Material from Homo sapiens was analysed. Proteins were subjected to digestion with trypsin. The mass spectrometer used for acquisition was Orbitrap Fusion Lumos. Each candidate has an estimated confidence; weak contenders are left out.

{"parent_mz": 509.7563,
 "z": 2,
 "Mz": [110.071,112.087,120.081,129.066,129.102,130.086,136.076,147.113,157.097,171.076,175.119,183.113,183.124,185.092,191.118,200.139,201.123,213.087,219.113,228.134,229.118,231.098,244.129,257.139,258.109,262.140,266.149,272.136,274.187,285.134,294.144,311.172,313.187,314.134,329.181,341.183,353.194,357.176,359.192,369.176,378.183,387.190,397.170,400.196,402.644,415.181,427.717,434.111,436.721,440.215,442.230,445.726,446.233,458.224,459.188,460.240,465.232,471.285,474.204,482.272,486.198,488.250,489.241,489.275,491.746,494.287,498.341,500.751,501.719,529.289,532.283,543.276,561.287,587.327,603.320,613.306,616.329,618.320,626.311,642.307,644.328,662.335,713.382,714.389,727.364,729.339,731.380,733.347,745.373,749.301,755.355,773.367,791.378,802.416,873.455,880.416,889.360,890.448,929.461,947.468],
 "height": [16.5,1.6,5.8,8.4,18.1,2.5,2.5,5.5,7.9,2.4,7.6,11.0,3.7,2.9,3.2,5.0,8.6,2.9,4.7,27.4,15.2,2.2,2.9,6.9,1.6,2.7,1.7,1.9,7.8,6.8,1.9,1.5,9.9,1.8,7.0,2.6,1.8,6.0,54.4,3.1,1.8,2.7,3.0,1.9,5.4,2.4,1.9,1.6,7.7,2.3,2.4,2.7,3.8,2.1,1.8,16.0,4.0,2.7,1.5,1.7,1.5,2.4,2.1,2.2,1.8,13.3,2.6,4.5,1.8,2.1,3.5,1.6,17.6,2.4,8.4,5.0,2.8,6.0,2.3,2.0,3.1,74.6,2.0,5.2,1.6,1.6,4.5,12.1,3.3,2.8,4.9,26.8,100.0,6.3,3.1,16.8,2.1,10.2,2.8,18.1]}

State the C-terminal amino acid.
K, lysine.

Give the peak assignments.
129.066 -> b2; 129.102 -> y1-H2O; 130.086 -> y1-NH3; 147.113 -> y1; 157.097 -> int(GV); 185.092 -> int(PS(fo)-CO); 200.139 -> a3; 201.123 -> int(VE-CO); 213.087 -> int(PS(fo)); 228.134 -> b3; 229.118 -> int(VE); 231.098 -> int(ET); 244.129 -> y2-H2O; 262.140 -> y2; 314.134 -> int(TPS(fo)); 329.181 -> a4; 341.183 -> y3-H2O; 357.176 -> b4; 359.192 -> y3; 387.190 -> y7-H2O 2+; 415.181 -> int(TTPS(fo)); 436.721 -> y8-H2O 2+; 440.215 -> b5-H2O; 442.230 -> y4-H2O; 445.726 -> y8 2+; 458.224 -> b5; 460.240 -> y4; 465.232 -> y9-H2O 2+; 500.751 -> parent-H2O 2+; 543.276 -> y5-H2O; 561.287 -> y5; 642.307 -> b7-H2O; 644.328 -> y6-H2O; 662.335 -> y6; 773.367 -> y7-H2O; 791.378 -> y7; 890.448 -> y8; 929.461 -> y9-H2O; 947.468 -> y9

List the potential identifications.
AGVETTTPS(fo)K
Probability correct: 90%

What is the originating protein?
Immunoglobulin lambda constant 2 (IGLC2, P0DOY2), residues 51 to 60; the same sequence is also encoded elsewhere (other genes: 1).

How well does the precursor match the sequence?
From the calculated m/z, 509.7562, an error of +0.2 ppm follows.

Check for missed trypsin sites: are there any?
No site was missed.

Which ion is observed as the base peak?
m/z 791.378 represents y7, namely the last 7 residues (ETTTPSK), charge 1+.